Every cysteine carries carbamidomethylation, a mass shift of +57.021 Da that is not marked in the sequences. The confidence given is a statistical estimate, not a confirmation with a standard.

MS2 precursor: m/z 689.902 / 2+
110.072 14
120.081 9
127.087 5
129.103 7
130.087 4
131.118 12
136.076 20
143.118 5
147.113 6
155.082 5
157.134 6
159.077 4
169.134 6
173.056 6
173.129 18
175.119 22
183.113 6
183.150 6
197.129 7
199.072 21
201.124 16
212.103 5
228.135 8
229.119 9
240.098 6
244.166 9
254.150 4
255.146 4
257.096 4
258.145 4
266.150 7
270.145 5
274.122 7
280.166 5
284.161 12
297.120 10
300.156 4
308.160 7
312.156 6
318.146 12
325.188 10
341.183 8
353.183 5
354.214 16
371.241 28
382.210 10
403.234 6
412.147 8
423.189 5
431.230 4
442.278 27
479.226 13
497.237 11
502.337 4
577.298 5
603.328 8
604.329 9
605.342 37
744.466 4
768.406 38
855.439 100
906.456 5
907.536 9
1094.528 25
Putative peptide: SLSAIYLEK(gg)LK 90%
Mods: a diglycine remnant of ubiquitin on K9
Elemental formula: C63H107N15O19
Calculated monoisotopic mass: 1377.7868 Da
Bond coverage: 5 of 10
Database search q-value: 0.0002
Protein: Plectin (PLEC, Q15149)
Taxon: Homo sapiens
Assigned peaks:
* 136.076 = Y immonium
* 173.129 = a2
* 201.124 = b2
* 907.536 = y6
* 341.183 = b4-H2O
* 129.103 = y1-H2O
* 183.113 = b2-H2O
* 147.113 = y1
* 270.145 = b3-H2O
* 744.466 = y5
* 130.087 = y1-NH3
* 502.337 = y3

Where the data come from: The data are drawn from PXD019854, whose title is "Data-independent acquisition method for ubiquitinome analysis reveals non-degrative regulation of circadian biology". Material from Homo sapiens was analysed. Conditions of this sample: strain: U2OS; material: cells; treatment: MG132 (proteasome inhibitor); dose: 10 µM; time: 4 h; medium: DMEM with 10% fetal bovine serum; extract: diGly (K-ε-GG) antibody enrichment; fraction: pool P1. Peptides were produced with trypsin as the protease. Instrument: Q Exactive, HCD.